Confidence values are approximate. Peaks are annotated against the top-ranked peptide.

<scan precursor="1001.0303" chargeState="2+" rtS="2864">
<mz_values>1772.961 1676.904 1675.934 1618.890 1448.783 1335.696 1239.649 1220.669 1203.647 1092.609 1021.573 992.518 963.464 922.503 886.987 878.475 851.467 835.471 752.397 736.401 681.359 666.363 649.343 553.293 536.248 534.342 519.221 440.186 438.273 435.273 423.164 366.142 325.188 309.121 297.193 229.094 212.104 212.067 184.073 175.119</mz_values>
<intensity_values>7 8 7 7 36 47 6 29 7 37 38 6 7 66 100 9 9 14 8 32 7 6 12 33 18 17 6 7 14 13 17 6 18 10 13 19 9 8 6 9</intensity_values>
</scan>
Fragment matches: 175.119 [y1 +R], 435.273 [y3 +FL], 534.342 [y4 +V], 736.401 [y6 +SD], 835.471 [y7 +V], 922.503 [y8 +S], 1021.573 [y9 +V], 1092.609 [y10 +A], 1220.669 [y11 +Q], 1335.696 [y12 +D], 1448.783 [y13 +L], 1618.890 [y15 +GL], 1772.961 [y17 +PG], 886.987 [y17++], 229.094 [b2 +NN], 440.186 [b5 +PGG], 666.363 [b7 +LL], 1203.647 [y11-NH3], 878.475 [y17-NH3++], 212.067 [b2-NH3], 309.121 [b3-NH3], 366.142 [b4-NH3], 423.164 [b5-NH3], 536.248 [b6-NH3], 963.464 [b10-NH3], 992.518 [precursor-NH3++], 212.104 [internal NP], 325.188 [internal PGGL], 438.273 [internal PGGLL]
Call: NNPGGLLDQAVSVSDVFLR
Conf.: 0.99
Other contenders: none close
Modified residues: none | Formula: C87H141N25O29 | Calculated mass: 2000.0327 Da | Intensity explained: 84% | Cleavages seen: 14 of 18 | Measured neutral mass: 2000.046 Da | Order taken from the database: P3-G4, S14-D15, F17-L18

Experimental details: Organisms in this study: Nitratidesulfovibrio vulgaris str. Hildenborough and Methanococcus maripaludis S2. Sample details: material: whole cells; medium: CCMA medium, anaerobic, 37 °C; time: stationary phase. Proteins were subjected to digestion with trypsin. The instrument was Orbitrap Exploris 480, and the fragmentation method was HCD.